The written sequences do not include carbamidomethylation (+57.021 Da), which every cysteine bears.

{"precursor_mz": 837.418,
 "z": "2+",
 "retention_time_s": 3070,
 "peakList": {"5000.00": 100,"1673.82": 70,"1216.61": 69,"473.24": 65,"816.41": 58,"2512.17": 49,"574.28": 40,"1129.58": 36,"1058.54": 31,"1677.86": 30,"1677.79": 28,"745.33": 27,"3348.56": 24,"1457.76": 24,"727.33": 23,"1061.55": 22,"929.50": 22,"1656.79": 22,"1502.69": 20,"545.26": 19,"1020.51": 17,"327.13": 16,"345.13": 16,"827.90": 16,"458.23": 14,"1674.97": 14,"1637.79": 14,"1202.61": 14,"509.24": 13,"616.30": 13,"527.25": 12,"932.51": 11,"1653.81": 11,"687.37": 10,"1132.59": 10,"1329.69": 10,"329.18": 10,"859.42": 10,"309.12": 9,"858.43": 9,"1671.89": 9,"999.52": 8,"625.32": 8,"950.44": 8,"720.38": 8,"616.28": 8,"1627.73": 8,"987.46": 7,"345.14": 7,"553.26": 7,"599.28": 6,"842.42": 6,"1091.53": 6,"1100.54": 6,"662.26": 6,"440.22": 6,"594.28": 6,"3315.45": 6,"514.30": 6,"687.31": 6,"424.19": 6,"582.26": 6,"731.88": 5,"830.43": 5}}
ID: ESQLSAEIELTPNDK (confidence 99%)
Modifications: none
Calculated mass: 1672.8156 Da
Bond coverage: 10 of 14
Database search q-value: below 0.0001
Precursor neutral mass: 1672.821 Da
Stretches of unproven order: E1-S2, P12-K15
Labelled peaks: 1673.82 precursor, 1216.61 y11, 473.24 y4, 816.41 y7, 574.28 y5, 1129.58 y10, 1058.54 y9, 745.33 b7, 1457.76 y13, 727.33 b7-H2O, 929.50 y8, 545.26 b5, 327.13 b3-H2O, 458.23 b4, 616.30 b6, 527.25 b5-H2O, 687.37 y6, 1329.69 y12, 329.18 int. SQL, 858.43 b8, 720.38 y13-H2O++, 987.46 b9, 345.14 b3, 1100.54 b10, 440.22 b4-H2O, 830.43 a8

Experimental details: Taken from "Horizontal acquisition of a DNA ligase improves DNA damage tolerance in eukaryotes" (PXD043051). Organism: Adineta vaga. Digestion was done with trypsin. The instrument used was timsTOF Pro.